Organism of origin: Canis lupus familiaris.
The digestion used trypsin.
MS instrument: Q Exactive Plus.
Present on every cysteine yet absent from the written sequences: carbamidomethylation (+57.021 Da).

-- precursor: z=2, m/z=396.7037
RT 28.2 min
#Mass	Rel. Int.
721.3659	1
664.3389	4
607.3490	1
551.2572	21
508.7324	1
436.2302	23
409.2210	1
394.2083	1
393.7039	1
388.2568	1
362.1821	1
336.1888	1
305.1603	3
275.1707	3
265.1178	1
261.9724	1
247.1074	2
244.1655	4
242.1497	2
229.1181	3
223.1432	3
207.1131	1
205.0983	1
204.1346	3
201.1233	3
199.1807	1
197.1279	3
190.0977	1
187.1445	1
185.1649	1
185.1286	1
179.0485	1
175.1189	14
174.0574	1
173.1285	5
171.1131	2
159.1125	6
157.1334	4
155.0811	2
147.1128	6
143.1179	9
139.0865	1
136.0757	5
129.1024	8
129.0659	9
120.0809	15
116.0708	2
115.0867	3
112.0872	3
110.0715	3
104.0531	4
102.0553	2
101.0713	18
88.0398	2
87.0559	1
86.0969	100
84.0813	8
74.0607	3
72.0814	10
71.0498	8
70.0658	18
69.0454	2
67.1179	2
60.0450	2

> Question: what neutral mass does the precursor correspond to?
Multiplying (m/z − 1.00728) by 2 gives a neutral mass of 791.393 Da.

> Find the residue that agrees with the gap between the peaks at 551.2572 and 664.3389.
Difference 113.0817, in line with leucine or isoleucine (L/I) (residue mass 113.0841).

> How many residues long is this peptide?
Residues: 8.

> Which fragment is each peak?
175.1189: y1 +R, 436.2302: y4 +GGF, 551.2572: y5 +D, 664.3389: y6 +L, 129.0659: b2 +GA, 242.1497: b3 +L, 305.1603: y2-NH3, 362.1821: y3-NH3, 101.0713: a2, 157.1334: internal-AL-CO, 185.1286: internal-AL, 201.1233: internal-LD-CO, 205.0983: internal-GF, 229.1181: internal-LD, 86.0969: L/I immonium, 88.0398: D immonium, 112.0872: R-NH3 immonium, 120.0809: F immonium

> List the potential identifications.
GALDGGFR
Confidence: 95%